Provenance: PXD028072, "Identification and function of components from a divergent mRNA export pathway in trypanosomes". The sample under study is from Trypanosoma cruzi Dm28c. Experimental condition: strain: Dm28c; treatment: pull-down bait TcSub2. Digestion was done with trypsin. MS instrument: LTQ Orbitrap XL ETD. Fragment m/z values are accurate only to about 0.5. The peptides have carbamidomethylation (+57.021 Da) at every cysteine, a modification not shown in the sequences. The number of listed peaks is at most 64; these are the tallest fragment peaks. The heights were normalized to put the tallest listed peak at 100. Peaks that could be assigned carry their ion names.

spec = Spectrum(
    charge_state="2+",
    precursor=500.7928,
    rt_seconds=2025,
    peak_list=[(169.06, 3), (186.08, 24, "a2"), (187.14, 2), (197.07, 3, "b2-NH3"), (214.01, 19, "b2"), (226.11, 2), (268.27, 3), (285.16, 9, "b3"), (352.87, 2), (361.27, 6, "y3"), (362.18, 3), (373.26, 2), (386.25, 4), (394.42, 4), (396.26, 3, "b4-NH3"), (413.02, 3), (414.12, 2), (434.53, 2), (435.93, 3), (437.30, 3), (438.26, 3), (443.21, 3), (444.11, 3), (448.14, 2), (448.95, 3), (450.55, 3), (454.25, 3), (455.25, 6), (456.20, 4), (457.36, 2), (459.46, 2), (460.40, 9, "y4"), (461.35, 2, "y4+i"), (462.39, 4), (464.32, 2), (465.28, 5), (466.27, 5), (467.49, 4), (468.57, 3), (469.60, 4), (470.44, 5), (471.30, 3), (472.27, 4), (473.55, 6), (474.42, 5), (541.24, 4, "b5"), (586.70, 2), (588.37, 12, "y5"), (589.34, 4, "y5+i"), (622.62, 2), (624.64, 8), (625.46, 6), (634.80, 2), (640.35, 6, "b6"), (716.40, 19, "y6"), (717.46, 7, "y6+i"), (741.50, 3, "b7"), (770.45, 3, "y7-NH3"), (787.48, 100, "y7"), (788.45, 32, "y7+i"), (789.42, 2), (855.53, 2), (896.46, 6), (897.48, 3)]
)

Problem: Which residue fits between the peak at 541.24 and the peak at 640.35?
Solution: The residue mass of valine (V) is 99.07, which matches the gap of 99.11.

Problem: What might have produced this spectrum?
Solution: NVAQQVTLK
Certainty: firm
Runners-up: none in contention

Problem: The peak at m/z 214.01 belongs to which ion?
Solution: m/z 214.01 is due to b2, that is, the first 2 residues (NV), charge 1+.

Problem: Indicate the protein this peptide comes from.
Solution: GRAM domain-containing protein (TCDM_07814, V5D9R6), residues 90 to 98.

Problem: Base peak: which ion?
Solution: m/z 787.48 is assigned as y7, that is, the last 7 residues (AQQVTLK), charge 1+.

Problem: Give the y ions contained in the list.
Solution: y3, y4, y5, y6 and y7.